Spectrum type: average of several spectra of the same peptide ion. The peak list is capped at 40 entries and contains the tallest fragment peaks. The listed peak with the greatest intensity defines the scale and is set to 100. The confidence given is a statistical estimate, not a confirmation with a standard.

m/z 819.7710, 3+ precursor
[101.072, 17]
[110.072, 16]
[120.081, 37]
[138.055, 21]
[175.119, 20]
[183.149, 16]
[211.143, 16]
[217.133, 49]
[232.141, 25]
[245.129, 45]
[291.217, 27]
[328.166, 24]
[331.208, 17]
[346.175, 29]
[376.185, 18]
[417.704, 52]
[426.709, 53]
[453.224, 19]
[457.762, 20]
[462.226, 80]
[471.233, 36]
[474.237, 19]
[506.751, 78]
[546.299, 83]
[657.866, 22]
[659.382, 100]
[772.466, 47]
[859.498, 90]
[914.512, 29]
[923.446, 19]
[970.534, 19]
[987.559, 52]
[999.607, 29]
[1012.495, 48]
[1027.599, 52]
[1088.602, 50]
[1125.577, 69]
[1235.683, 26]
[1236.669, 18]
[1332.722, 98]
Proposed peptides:
1. (itraq4)-RSSLT(ph)TAALPFTQSILSQVGR, 40%
2. (itraq4)-RSS(ph)LTTAALPFTQSILSQVGR, 25%
3. (itraq4)-RS(ph)SLTTAALPFTQSILSQVGR, 20%
4. (itraq4)-RSSLTT(ph)AALPFTQSILSQVGR, 15%
Positional isomers that this scan does not fully resolve.
Source protein: TBC1 domain family member 25 (Tbc1d25, A1A5B6) | Residues: 209-229 | Organism: Mus musculus
Fragment assignments for the first candidate:
y1: 175.119
y2: 232.141
y3: 331.208
y5: 546.299
y6: 659.382
y7: 772.466
y8: 859.498
y9: 987.559
y10: 1088.602
y11: 1235.683
y12: 1332.722
b7^2: 471.233
b8: 1012.495
b8^2: 506.751
b9: 1125.577
y9-17: 970.534
y12-18^2: 657.866
b5-18^2: 376.185
b6-18^2: 426.709
b7-18: 923.446
b7-18^2: 462.226
b8-98: 914.512
b8-98^2: 457.762
b9-98: 1027.599
int. LP-28: 183.149
int. LP: 211.143
int. PF-28: 217.133
int. PF: 245.129
int. PFT-18: 328.166
int. PFT: 346.175
int. PFTQ: 474.237
Q immonium: 101.072
F immonium: 120.081
y11 isotope: 1236.669

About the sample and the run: The sample was sourced from Mus musculus. The method of fragmentation was HCD.